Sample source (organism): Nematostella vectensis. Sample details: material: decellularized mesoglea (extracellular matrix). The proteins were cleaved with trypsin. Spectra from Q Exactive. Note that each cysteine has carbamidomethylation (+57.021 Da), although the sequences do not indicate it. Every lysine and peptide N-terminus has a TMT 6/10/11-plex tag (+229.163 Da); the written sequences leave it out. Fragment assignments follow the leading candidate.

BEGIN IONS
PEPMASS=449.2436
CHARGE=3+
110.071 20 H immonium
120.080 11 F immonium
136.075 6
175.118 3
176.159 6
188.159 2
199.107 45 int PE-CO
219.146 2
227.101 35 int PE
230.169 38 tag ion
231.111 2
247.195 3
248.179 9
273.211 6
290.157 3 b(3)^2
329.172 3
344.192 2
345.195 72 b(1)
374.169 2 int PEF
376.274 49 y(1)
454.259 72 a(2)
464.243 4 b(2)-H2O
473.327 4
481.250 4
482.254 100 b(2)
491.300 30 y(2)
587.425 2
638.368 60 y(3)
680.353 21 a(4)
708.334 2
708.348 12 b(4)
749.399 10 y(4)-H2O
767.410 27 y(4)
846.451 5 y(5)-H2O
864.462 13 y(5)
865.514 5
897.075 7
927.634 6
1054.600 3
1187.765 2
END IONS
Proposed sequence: DHPEFDK (almost certain)
Modifications: only the fixed ones | Chemical formula: C55[13C]8H94N12[15N]2O18 | Explained intensity: 89% | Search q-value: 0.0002 | Measured neutral mass: 1344.709 Da | Stretches of unproven order: none